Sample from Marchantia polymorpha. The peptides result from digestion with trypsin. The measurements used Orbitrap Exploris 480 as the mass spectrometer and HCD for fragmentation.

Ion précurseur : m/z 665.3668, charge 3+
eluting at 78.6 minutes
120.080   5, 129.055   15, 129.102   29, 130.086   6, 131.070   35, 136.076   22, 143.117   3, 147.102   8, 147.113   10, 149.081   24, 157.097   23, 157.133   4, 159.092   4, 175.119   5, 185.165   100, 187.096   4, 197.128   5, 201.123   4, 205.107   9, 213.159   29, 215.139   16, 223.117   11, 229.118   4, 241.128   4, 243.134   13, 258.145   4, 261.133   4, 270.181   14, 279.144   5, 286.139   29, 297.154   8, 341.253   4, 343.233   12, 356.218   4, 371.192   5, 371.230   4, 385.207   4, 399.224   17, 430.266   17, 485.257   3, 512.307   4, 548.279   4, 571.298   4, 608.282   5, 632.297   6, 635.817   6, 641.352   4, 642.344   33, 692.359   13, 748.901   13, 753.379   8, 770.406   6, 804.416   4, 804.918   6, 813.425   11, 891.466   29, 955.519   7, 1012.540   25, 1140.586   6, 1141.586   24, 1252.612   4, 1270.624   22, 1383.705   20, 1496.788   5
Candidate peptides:
* LVGVEILEEGGKQPDSPVK 99%
PTMs: none
Formula: C88H148N22O30
Monoisotopic mass: 1993.0732 Da
Precursor mass error: +2.7 ppm
Matched intensity: 73%
Cleavages seen: 14 of 18
Neutral mass: 1993.079 Da
Stretches of unproven order: L1-V2, G11-K12, P14-D15, P17-V18
Peak assignments: 185.165 (a2); 642.344 (y6); 129.102 (y1-H2O); 286.139 (int GVE); 891.466 (y17 2+); 213.159 (b2); 1012.540 (y10); 1141.586 (y11); 157.097 (int VG); 1270.624 (y12); 1383.705 (y13); 430.266 (y4); 399.224 (int GVEI); 215.139 (int EI-CO); 270.181 (b3); 692.359 (y13 2+); 748.901 (y14 2+); 243.134 (int EI); 343.233 (y3); 813.425 (y15 2+); 147.113 (y1); 753.379 (y7-NH3); 955.519 (y9); 635.817 (y12 2+); 770.406 (y7); 130.086 (y1-NH3); 804.918 (y15-H2O 2+ M+1); 1496.788 (y14); 197.128 (int PV); 804.416 (y15-H2O 2+); 1252.612 (y12-H2O); 201.123 (int VE-CO); 385.207 (int VGVE); 356.218 (int EIL); 229.118 (int VE); 571.298 (y11 2+); 485.257 (int EILE)